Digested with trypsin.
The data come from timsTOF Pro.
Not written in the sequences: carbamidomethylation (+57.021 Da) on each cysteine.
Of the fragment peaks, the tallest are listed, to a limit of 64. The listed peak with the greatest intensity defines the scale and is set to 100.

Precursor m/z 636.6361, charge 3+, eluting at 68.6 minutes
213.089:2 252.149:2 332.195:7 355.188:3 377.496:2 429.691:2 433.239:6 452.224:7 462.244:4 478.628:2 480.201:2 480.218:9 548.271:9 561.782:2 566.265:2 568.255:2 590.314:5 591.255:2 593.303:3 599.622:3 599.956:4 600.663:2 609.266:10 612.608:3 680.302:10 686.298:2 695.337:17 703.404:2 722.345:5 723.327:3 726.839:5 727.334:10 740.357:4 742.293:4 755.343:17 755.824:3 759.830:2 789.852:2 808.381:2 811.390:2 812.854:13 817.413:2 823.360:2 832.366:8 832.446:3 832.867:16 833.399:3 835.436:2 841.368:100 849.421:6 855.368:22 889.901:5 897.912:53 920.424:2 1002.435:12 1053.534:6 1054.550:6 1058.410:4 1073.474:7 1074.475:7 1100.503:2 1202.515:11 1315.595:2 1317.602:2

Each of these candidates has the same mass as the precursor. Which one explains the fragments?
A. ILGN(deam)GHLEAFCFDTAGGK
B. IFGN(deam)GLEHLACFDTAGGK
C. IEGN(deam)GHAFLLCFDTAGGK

Select A (ILGN(deam)GHLEAFCFDTAGGK). The number of matched b and y ions is 17 for A, 7 for B and 10 for C.

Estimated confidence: near certain, 98%
Peak annotations: 332.195 y4; 433.239 y5; 548.271 y6; 593.303 b6; 695.337 y7; 726.839 y13++; 755.343 y14++; 812.854 y15++; 817.413 b8-H2O; 832.366 y16-H2O++; 832.867 y16-NH3++; 835.436 b8; 841.368 y16++; 855.368 y8; 897.912 y17++; 1002.435 y9; 1053.534 b10; 1073.474 y10; 1074.475 y10 isotope; 1202.515 y11; 1315.595 y12